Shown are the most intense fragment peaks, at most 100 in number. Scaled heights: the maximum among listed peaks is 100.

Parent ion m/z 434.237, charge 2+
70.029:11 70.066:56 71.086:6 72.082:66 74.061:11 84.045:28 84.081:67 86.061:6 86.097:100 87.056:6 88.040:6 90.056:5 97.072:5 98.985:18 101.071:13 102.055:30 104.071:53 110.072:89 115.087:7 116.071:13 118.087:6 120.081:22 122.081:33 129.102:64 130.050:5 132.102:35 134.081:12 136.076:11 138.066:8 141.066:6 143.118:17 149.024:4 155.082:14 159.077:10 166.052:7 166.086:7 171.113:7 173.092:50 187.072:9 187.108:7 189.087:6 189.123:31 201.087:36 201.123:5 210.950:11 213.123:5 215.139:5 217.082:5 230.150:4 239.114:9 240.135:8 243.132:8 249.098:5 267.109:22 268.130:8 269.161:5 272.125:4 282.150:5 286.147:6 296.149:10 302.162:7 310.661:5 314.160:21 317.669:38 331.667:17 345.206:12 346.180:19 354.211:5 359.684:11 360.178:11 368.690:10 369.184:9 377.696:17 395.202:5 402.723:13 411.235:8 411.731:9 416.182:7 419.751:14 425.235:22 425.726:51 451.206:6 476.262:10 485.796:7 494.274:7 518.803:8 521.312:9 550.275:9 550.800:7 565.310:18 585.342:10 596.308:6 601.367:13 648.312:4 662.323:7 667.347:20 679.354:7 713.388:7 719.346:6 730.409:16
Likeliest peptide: HEKVANGL (confidence 0.99)
Chemical formula: C37H62N12O12
Monoisotopic mass: 866.4610 Da
Share of listed intensity explained: 44%
Backbone bonds with an ion: 7 of 7
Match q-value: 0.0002
Order not fixed by the main ion series: none
Fragment assignments:
132.10 → y1
189.12 → y2
601.37 → y6
730.41 → y7
267.11 → b2
395.20 → b3
494.27 → b4
565.31 → b5
679.35 → b6
368.69 → b7++
171.11 → y2-H2O
713.39 → y7-NH3
249.10 → b2-H2O
476.26 → b4-H2O
662.32 → b6-NH3
331.67 → b6-NH3++
719.35 → b7-NH3
359.68 → b7-H2O++
360.18 → b7-NH3++
239.11 → a2
425.24 → precursor-H2O++
425.73 → precursor-NH3++
72.08 → imm V
84.05 → imm E-H2O
84.08 → imm K-NH3
86.10 → imm L/I
87.06 → imm N
102.06 → imm E
110.07 → imm H

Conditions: The sample was obtained from Homo sapiens. The sample: strain: HMy2.C1R transfected with HLA-B*40:02; material: B lymphoblastoid cells; extract: HLA class I-bound peptides (W6/32 immunoaffinity, acid elution). Which protease was used? None; the peptides were measured undigested. Acquisition details: instrument Q Exactive, fragmentation HCD.